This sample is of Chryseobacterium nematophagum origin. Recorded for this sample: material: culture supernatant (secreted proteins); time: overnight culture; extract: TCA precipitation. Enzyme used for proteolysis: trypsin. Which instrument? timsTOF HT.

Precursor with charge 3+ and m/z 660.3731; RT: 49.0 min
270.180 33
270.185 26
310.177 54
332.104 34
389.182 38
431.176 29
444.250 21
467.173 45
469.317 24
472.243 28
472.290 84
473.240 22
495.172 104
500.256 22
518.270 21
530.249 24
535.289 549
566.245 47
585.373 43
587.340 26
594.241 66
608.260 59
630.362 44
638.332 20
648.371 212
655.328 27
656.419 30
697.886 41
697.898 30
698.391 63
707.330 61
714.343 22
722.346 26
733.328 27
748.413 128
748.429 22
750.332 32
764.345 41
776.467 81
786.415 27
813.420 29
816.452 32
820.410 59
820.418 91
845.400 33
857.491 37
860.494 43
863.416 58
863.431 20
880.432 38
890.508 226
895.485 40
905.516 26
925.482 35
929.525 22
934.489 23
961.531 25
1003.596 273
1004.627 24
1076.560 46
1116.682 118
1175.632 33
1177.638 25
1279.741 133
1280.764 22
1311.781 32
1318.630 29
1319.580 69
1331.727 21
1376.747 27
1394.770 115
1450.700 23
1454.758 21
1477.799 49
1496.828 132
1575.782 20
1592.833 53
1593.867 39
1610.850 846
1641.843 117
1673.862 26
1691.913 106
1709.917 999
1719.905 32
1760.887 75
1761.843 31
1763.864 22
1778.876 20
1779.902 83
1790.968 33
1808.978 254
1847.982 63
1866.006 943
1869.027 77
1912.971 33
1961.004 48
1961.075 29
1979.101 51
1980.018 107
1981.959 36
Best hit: IGVVDTDYILNKLPQYK (prob. 0.99)
Modified residues: none
Formula: C92H147N21O27
Precursor mass error: +10.1 ppm
Intensity explained: 67%
Bond coverage: 14 of 16
Protein match: OmpH family outer membrane protein (D1631_04800, A0A3M7TJK4)
Residues: 24-40
Taxon: Chryseobacterium nematophagum
Observed mass: 1978.097 Da
Explained peaks: {"1709.917": "y14+", "1866.006": "y16+", "1610.850": "y13+", "535.289": "y4+", "1003.596": "y8+", "1808.978": "y15+", "890.508": "y7+", "648.371": "y5+", "1279.741": "y10+", "748.413": "y12++", "1116.682": "y9+", "1394.770": "y11+", "1691.913": "y14-H2O+", "495.172": "internal-DTDY", "776.467": "y6+", "1847.982": "y16-H2O+", "698.391": "y11++ M+1", "863.416": "b8+", "310.177": "y2+", "1592.833": "y13-H2O+", "1477.799": "y12-H2O+", "697.886": "y11++", "389.182": "internal-PQY", "1790.968": "y15-H2O+", "845.400": "b8-H2O+", "270.180": "b3+", "431.176": "internal-VDTD", "1376.747": "y11-H2O+", "469.317": "internal-ILNK", "1331.727": "b12+"}